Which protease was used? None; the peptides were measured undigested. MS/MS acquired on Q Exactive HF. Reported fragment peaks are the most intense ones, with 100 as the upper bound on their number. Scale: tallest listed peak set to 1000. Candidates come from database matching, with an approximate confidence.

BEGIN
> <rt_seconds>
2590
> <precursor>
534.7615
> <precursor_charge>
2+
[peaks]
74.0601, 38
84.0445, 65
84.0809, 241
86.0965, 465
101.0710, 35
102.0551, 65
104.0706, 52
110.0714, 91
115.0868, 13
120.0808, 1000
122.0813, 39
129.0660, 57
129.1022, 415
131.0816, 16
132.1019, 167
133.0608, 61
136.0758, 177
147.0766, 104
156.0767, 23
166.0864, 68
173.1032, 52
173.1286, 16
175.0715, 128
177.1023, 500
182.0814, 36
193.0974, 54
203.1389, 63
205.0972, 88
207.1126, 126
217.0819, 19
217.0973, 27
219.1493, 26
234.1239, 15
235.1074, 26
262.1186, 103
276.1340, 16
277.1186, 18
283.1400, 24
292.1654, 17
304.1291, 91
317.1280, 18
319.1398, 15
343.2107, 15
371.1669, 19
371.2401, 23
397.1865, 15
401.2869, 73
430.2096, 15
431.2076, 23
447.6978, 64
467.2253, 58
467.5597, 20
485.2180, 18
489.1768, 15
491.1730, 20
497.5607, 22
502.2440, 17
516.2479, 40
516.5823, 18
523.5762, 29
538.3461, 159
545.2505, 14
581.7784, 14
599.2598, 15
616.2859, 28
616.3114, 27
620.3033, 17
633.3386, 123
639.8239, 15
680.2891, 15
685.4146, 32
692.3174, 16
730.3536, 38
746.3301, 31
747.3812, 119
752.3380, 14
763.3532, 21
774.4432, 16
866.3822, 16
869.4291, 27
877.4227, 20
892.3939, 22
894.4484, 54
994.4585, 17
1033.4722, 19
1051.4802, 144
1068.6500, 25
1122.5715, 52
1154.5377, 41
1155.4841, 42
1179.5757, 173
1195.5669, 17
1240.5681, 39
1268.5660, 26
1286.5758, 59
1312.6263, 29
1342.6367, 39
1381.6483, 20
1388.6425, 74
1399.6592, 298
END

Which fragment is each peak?
120.0808	imm. F
86.0965	imm. L/I
84.0809	imm. K-NH3
132.1019	y1
175.0715	b2
633.3386	y6
747.3812	y7
147.0766	a2
304.1291	b3-H2O
203.1389	y2
894.4484	y8
730.3536	y7-NH3
616.3114	y6-NH3
431.2076	int NGKM
877.4227	y8-NH3
317.1280	int MNA
866.3822	b8
319.1398	int FNG
430.2096	y4-H2O
752.3380	b7

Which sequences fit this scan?
SSFNGKMNAL
Estimated confidence: almost certain
Also possible: none

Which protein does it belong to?
Ubiquitin carboxyl-terminal hydrolase 9X (USP9X, Q93008, Homo sapiens), residues 346 to 355; the same sequence is also encoded elsewhere (other genes: 1).